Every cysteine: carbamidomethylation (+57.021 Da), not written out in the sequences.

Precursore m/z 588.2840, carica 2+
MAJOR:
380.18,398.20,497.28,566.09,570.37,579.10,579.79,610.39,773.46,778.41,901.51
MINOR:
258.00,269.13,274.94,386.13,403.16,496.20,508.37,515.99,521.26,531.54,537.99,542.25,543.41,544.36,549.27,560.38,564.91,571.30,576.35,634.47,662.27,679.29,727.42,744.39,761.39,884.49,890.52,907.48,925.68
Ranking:
1) CNQYLVENK[Label:13C(6)15N(2)] (confidence 99%)
Molecular formula: C43[13C]6H78N12[15N]2O17S
Calculated monoisotopic mass: 1174.5532 Da
Precursor error: +0.2 ppm
Explained intensity: 72%
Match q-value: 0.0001
Neutral mass: 1174.553 Da
Fragment matches:
579.10  prec-H2O²⁺
773.46  y6
497.28  y4
398.20  y3
901.51  y7
610.39  y5
778.41  b6
380.18  y3-H2O
566.09  b4
403.16  b3
761.39  b6-NH3
679.29  b5
907.48  b7
269.13  y2
662.27  b5-NH3
549.27  b4-NH3
890.52  b7-NH3
884.49  y7-NH3
386.13  b3-NH3
258.00  b2-NH3
508.37  y8²⁺

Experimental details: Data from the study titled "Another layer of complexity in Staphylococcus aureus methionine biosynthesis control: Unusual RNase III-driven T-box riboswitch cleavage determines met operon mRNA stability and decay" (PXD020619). This sample is of Staphylococcus aureus subsp. aureus str. Newman origin. Proteolysis: trypsin. MS/MS fragmentation: CID. Low-resolution MS/MS; allow 0.5 m/z on fragment masses.